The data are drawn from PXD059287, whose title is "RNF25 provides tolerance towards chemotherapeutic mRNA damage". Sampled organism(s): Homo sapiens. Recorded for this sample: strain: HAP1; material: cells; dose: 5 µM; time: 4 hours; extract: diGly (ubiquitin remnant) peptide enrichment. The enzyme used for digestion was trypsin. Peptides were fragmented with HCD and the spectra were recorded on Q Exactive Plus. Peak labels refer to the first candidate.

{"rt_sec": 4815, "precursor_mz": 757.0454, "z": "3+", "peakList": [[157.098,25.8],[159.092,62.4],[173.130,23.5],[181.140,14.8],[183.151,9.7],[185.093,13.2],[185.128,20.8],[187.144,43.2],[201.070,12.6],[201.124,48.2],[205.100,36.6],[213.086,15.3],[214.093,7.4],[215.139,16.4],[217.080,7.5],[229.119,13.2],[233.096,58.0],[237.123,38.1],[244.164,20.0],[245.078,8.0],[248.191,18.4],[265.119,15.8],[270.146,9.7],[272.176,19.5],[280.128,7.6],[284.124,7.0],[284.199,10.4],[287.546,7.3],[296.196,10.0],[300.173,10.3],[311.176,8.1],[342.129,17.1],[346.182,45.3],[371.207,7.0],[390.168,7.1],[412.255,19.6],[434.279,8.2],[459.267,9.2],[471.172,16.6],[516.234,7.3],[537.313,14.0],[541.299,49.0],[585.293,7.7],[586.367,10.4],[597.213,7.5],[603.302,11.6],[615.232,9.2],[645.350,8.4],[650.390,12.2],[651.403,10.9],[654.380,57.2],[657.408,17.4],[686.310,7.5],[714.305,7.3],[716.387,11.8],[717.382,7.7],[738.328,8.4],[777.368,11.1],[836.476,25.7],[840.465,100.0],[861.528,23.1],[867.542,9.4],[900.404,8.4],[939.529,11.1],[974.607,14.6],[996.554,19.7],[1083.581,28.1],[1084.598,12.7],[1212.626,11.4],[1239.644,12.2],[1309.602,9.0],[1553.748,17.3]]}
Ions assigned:
mz,ion
185.128,y1 +R(+10.01)
284.199,y2 +V
412.255,y3 +Q
541.299,y4 +E
654.380,y5 +L
840.465,y6 +W
939.529,y7 +V
996.554,y8 +G
1083.581,y9 +S
1212.626,y10 +E
1553.748,y13 +PDE
777.368,y13^2
233.096,b2 +TM
346.182,b3 +I
459.267,b4 +L
645.350,b5 +W
716.387,b6 +A
205.100,a2
157.098,int(GV)
185.093,int(PD-CO)
213.086,int(PD)
245.078,int(DE)
272.176,int(LW-CO)
284.124,int(APD)
300.173,int(LW)
342.129,int(PDE)
371.207,int(LWA)
471.172,int(PDEE)
615.232,int(PDEESG)
159.092,W immonium
Match: TMILWAPDEESGVWLEQVR(+10.01), probability 0.99
Calculated mass: 2268.1124 Da; Share of listed intensity explained: 55%; Source protein: Elongator complex protein 2 (ELP2, Q6IA86); Protein positions: 315-333; Taxon: Homo sapiens; Observed mass: 2268.114 Da